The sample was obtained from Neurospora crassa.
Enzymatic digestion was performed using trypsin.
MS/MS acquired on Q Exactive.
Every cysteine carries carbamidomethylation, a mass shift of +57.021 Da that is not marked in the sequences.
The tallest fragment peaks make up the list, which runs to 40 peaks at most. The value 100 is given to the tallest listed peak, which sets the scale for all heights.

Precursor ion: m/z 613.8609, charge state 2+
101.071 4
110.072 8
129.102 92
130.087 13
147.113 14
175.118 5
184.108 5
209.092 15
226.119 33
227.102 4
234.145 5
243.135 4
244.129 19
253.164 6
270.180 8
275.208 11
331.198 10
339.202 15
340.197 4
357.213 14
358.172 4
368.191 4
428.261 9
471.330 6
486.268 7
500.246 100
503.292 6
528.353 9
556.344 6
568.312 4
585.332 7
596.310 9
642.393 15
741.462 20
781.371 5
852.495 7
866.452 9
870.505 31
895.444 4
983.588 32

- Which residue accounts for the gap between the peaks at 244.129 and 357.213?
  Between the peaks lies a gap of 113.084, matching leucine or isoleucine (L/I), for which the residue mass is 113.084.

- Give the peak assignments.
  y1-H2O 129.102, y1-NH3 130.087, y1 147.113, b2-H2O 226.119, b2-NH3 227.102, LE internal 243.135, b2 244.129, y2 275.208, b3-H2O 339.202, b3 357.213, VNGP internal 368.191, y4 471.330, y5 528.353, y10(2+) 556.344, y6 642.393, y7 741.462, y8-H2O 852.495, y8 870.505, y9 983.588

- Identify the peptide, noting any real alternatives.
  DKLEVNGPVKK
How sure: almost certain, 99%

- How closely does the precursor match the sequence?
  Taking 613.8588 as the calculated m/z, the error equals +3.4 ppm.